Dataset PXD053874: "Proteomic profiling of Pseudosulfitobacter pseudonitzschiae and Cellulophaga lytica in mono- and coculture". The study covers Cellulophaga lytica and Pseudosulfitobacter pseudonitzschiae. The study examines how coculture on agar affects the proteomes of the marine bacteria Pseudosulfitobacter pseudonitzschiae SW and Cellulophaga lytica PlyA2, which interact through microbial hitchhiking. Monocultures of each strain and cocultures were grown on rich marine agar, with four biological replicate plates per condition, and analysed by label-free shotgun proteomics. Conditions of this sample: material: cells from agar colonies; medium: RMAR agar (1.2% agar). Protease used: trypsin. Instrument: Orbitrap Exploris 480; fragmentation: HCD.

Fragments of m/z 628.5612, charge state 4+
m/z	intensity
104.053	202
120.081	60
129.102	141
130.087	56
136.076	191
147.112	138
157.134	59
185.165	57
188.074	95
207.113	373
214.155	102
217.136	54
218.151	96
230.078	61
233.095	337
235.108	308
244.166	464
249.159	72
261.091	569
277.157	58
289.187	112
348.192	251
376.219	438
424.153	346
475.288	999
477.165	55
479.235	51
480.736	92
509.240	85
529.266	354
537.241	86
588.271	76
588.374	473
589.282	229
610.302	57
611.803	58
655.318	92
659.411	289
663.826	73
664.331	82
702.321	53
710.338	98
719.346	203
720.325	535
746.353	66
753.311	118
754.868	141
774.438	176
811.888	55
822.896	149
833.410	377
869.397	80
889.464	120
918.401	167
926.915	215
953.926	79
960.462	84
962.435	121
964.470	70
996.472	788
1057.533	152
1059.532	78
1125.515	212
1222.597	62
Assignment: SFLMTKDHVYSQANDDAIVSAAK
Confidence: very strong
Precursor mass error: +1.8 ppm
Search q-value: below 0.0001
Protein match: DNA helicase RecQ (Celly_0030, F0RFC3)
Organism: Cellulophaga lytica
Precursor neutral mass: 2510.216 Da
Order taken from the database: S1-F2, T5-H8
Marked peaks: 147.112 y1; 218.151 y2; 289.187 y3; 376.219 y4; 475.288 y5; 588.374 y6; 659.411 y7; 774.438 y8; 889.464 y9; 235.108 b2; 348.192 b3; 479.235 b4; 960.462 b8; 480.736 b8++; 1059.532 b9; 1222.597 b10; 611.803 b10++; 655.318 b11++; 719.346 b12++; 754.868 b13++; 811.888 b14++; 869.397 b15++; 926.915 b16++; 962.435 b17++; 129.102 y1-H2O; 130.087 y1-NH3; 529.266 y11-NH3++; 710.338 b12-H2O++; 746.353 b13-NH3++; 918.401 b16-NH3++; 953.926 b17-NH3++; 207.113 a2; 230.078 internal ND; 233.095 internal MT; 104.053 immonium M; 120.081 immonium F; 136.076 immonium Y
Probable co-eluting peptide: MEYLMTEDPK, charge 2, m/z 628.78; its peaks: 244.166 y2; 261.091 b2; 424.153 b3; 537.241 b4; 589.282 y5; 720.325 y6; 833.410 y7; 996.472 y8; 1125.515 y9